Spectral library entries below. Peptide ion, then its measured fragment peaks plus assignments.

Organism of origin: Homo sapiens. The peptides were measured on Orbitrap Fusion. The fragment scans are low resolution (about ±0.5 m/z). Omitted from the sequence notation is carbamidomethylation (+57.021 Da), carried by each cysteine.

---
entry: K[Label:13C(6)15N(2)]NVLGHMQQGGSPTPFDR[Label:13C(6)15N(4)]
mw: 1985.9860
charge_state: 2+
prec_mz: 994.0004
mz_array: [175.13, 185.17, 195.10, 215.13, 228.19, 235.20, 243.14, 244.25, 252.17, 263.16, 308.23, 322.23, 330.24, 332.19, 341.20, 350.25, 435.34, 454.30, 463.31, 520.36, 526.25, 544.34, 550.40, 608.46, 623.44, 629.47, 634.28, 639.33, 645.34, 648.34, 649.42, 650.34, 656.33, 657.41, 696.37, 712.48, 722.53, 730.40, 732.42, 734.46, 740.46, 741.45, 742.43, 743.38, 750.51, 763.11, 788.52, 819.54, 829.45, 840.53, 841.66, 868.71, 869.41, 885.44, 886.58, 916.54, 917.54, 925.85, 926.49, 929.55, 930.55, 943.47, 944.52, 945.45, 954.44, 963.33, 975.59, 976.59, 977.57, 979.36, 984.87, 985.61, 1044.59, 1071.54, 1072.52, 1182.55, 1199.57, 1200.58, 1245.60, 1246.65, 1247.64, 1267.61, 1268.63, 1291.64, 1292.68, 1299.66, 1300.63, 1301.64, 1302.63, 1330.58, 1331.58, 1443.69, 1467.66, 1468.67, 1524.68, 1525.65, 1637.72, 1638.71, 1802.83, 1803.80]
intensity_array: [1344, 8007, 1592, 2100, 1390, 1677, 1459, 1918, 1442, 1610, 1351, 1560, 1830, 1775, 1527, 2094, 2483, 1719, 1995, 1648, 2339, 4656, 1708, 1946, 1364, 2111, 1680, 1367, 1354, 3177, 3207, 1618, 1830, 3624, 1944, 1460, 1357, 1383, 1610, 3010, 2603, 2022, 4628, 1528, 2725, 2564, 2849, 2490, 1655, 3597, 2414, 1516, 1953, 1714, 2279, 1876, 2186, 2197, 1751, 5302, 3597, 4702, 4017, 2291, 1372, 1667, 4336, 4486, 1639, 1401, 4631, 9371, 1807, 4290, 1734, 1929, 6288, 3529, 2711, 2153, 1352, 3725, 2366, 4044, 3026, 6730, 7368, 3534, 1740, 7608, 3731, 1594, 4246, 2464, 9999, 5141, 3040, 2142, 1539, 1524]
assignment: [null, "y1", null, null, null, null, null, null, null, null, null, "a3", null, "b3-H2O", null, "b3", "a4", null, "b4", "b5", "y4-H2O", "y4", null, null, "b12++", "a6", null, "b6-H2O", "y5", null, null, null, null, "b6", null, null, "b14++", null, null, "y13++", null, null, "y6", "y6 M+1", null, "y14++", "b7", "y15++", "y7", null, null, null, "y8-NH3 or y16++", null, "y8", "b8", null, null, null, null, null, "y9", null, null, null, null, null, null, null, null, "p-H2O++", null, "b9", "y10", "y10 M+1", "y11-NH3", "y11", "y11 M+1", "b12", "b12 M+1", null, null, null, null, null, null, null, null, null, "y12", "y12 M+1", "b14", "y13", "y13 M+1", "y14", "y14 M+1", "y15", "y15 M+1", "b17", "b17 M+1"]
Probability: 99%